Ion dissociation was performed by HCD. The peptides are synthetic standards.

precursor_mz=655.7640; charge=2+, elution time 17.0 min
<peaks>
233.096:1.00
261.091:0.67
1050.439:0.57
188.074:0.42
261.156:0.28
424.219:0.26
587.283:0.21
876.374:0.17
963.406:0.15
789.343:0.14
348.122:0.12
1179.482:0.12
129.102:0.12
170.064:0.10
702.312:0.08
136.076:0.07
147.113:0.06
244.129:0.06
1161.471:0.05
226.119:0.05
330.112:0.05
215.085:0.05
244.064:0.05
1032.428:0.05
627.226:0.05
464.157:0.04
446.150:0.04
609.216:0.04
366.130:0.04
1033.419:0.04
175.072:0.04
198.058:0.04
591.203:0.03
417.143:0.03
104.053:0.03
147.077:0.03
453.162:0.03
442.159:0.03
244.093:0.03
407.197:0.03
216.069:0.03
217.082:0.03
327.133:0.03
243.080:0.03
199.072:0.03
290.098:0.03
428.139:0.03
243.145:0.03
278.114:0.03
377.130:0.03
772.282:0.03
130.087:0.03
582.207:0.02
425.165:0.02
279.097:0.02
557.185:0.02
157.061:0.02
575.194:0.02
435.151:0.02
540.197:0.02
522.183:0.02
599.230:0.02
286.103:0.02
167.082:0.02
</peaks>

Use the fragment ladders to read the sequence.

Neutral mass 1309.513 Da (precursor m/z 655.7640, 2+).

The y series is read from the C-terminus and starts from water plus a proton (19.018):
y1 147.113: +128.095 = K
y2 261.156: +114.043 = N
y3 424.219: +163.063 = Y
y4 587.283: +163.064 = Y
y5 702.312: +115.029 = D
y6 789.343: +87.031 = S
y7 876.374: +87.031 = S
y8 963.406: +87.032 = S
y9 1050.439: +87.033 = S
y10 1179.482: +129.043 = E
Whole peptide (MH+) minus the last y ion: 131.04 = M

From the N-terminus, the b series, with one proton (1.007) as its origin:
b2 261.091: +260.084 = possibly E + M
b3 348.122: +87.031 = S
b4 435.151: +87.029 = S
b5 522.183: +87.032 = S
b6 609.216: +87.033 = S

So the match is MESSSSDYYNK, and its mass works out to 1309.513 Da.

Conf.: 0.99
Fragment matches: imm(M) at 104.053, y1-H2O+ at 129.102, y1-NH3+ at 130.087, imm(Y) at 136.076, internal SS-CO at 147.077, y1+ at 147.113, internal SS-H2O at 157.061, internal SS at 175.072, internal ES-H2O at 199.072, internal ES at 217.082, a2+ at 233.096, b2-H2O+ at 243.080, y2-H2O+ at 243.145, y2-NH3+ at 244.129, b2+ at 261.091, y2+ at 261.156, internal YN at 278.114, internal DY at 279.097, internal SSD at 290.098, internal YY at 327.133, b3-H2O+ at 330.112, b3+ at 348.122, internal SDY at 366.130, internal SSSD at 377.130, y3-NH3+ at 407.197, b4-H2O+ at 417.143, y3+ at 424.219, b4+ at 435.151, internal DYY at 442.159, internal SSDY at 453.162, b5+ at 522.183, y4+ at 587.283, b6-H2O+ at 591.203, b6+ at 609.216, y5+ at 702.312, y6+ at 789.343, y7+ at 876.374, y8+ at 963.406, y9-H2O+ at 1032.428, y9-NH3+ at 1033.419, y9+ at 1050.439, y10-H2O+ at 1161.471, y10+ at 1179.482